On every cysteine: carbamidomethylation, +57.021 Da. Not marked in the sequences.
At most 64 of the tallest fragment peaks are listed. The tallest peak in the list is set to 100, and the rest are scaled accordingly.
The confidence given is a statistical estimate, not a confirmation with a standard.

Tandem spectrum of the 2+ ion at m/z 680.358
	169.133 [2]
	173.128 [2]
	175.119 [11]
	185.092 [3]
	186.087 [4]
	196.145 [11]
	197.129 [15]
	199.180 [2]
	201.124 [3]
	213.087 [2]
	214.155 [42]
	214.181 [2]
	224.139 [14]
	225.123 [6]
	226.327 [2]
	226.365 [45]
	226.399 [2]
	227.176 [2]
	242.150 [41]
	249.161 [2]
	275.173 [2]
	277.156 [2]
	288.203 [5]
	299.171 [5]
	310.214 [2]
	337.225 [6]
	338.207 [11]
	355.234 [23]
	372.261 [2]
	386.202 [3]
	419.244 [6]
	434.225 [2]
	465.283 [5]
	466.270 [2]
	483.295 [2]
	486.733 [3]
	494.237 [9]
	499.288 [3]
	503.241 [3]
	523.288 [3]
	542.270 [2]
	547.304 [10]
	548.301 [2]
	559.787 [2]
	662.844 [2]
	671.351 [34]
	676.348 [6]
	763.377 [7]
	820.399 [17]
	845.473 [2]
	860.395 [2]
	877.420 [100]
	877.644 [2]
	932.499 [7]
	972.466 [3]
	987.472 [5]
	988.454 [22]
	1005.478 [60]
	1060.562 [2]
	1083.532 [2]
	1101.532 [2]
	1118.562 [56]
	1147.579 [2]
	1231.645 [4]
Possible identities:
1) QLLQGGSEQMLR (0.99)
PTMs: none
Molecular formula: C56H98N18O19S
Calculated mass: 1358.6976 Da
Matched intensity: 80%
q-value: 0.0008
Source protein: Unconventional myosin-Id (MYO1D, O94832)
Species: Homo sapiens
Observed mass: 1358.701 Da
Cleavage: one end was not made by the enzyme
Order not fixed by the main ion series: none
Annotation:
175.12  y1
186.09  int. QG
199.18  int. LL-CO
214.16  a2
224.14  b2-H2O
225.12  b2-NH3
227.18  int. LL
242.15  b2
288.20  y2
299.17  int. LQG
337.23  b3-H2O
338.21  b3-NH3
355.23  b3
419.24  y3
465.28  b4-H2O
466.27  b4-NH3
483.30  b4
494.24  y9-H2O 2+
503.24  y9 2+
523.29  b5-NH3
547.30  y4
559.79  y10 2+
671.35  parent-H2O 2+
676.35  y5
763.38  y6
820.40  y7
860.40  y8-NH3
877.42  y8
987.47  y9-H2O
988.45  y9-NH3
1005.48  y9
1101.53  y10-NH3
1118.56  y10
1231.65  y11

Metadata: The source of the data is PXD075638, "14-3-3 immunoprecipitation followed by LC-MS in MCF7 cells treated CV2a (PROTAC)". Origin (species): Homo sapiens. Sample conditions: strain: MCF7; material: cells; extract: pan-14-3-3 immunoprecipitation. enzyme=trypsin. The instrument was Orbitrap Exploris 480, and the fragmentation method was HCD.